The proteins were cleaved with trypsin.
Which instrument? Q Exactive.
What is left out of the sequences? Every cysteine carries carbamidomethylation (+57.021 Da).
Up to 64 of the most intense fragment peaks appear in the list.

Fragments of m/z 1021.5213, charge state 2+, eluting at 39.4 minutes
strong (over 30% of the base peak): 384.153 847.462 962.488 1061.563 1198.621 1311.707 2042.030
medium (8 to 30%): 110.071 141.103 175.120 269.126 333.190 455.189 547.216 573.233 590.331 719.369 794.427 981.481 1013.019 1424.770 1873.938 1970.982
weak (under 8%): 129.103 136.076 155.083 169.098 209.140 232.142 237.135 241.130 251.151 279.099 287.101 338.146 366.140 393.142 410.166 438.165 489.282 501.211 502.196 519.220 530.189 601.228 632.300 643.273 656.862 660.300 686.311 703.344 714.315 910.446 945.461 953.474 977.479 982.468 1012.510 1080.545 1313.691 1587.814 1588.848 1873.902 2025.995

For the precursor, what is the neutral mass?
The expression (m/z − 1.00728) × 2 evaluates to 2041.028 Da.

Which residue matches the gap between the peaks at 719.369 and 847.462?
The separation is 128.093, consistent with lysine (K) at residue mass 128.095.

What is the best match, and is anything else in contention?
APGNDYLLHVDKETGVTGR
P(correct): 0.99
Not ruled out: none

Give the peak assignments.
mz,ion
110.071,H immonium
136.076,Y immonium
141.103,a(2)
155.083,int PG
169.098,b(2)
175.120,y(1)
209.140,int HV-CO
232.142,y(2)
237.135,int HV
251.151,int LH
269.126,int PGN
279.099,int DY
287.101,int GND
333.190,y(3)
384.153,int PGND
393.142,int NDY
438.165,b(5)-NH3
455.189,b(5)
489.282,y(5)
547.216,int PGNDY
590.331,y(6)
601.228,b(6)-NH3
660.300,int PGNDYL
714.315,b(7)-NH3
719.369,y(7)
794.427,y(14)++
847.462,y(8)
945.461,y(9)-NH3
962.488,y(9)
977.479,y(18)-NH3++
981.481,b(9)
1012.510,p-H2O++
1013.019,p-NH3++
1061.563,y(10)
1080.545,b(10)
1198.621,y(11)
1311.707,y(12)
1424.770,y(13)
1873.938,y(17)
1970.982,y(18)
2042.030,p

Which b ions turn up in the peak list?
b2, b5, b9 and b10.

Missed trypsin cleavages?
1, on the C-terminal side of K12.